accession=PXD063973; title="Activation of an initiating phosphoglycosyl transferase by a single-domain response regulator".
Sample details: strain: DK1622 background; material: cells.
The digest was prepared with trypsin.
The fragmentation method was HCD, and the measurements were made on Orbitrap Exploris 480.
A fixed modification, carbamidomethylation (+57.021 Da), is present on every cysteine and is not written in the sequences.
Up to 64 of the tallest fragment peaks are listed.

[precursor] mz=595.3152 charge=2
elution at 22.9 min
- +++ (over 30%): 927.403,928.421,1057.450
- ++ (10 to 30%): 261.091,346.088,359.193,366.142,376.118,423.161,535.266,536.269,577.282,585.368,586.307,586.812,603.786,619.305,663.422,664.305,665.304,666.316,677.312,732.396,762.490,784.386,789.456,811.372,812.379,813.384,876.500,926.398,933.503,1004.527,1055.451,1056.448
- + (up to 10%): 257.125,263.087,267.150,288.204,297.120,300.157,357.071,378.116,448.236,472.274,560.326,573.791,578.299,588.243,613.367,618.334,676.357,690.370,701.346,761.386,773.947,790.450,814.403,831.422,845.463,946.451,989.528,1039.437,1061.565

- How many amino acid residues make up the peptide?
  Peptide length = 12 residues.

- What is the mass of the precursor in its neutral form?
  A neutral mass of 1188.616 Da follows from (m/z − 1.00728) × 2.

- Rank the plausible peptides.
  * QGAGSGFIIDPK [99%]

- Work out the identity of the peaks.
  586.31 is precursor-H2O++, 586.81 is precursor-NH3++, 789.46 is y7, 359.19 is y3, 933.50 is y9, 1004.53 is y10, 876.50 is y8, 585.37 is y5, 814.40 is b9-NH3, 297.12 is b4-NH3, 472.27 is y4, 257.13 is b3, 588.24 is b7-NH3, 831.42 is b9, 946.45 is b10, 1061.57 is y11
Likely interfering peptide: MEDFESSWR, 2+, precursor 593.75. Ions: 261.09 is b2, 376.12 is b3, 535.27 is y4, 664.31 is y5, 811.37 is y6, 926.40 is y7, 1055.45 is y8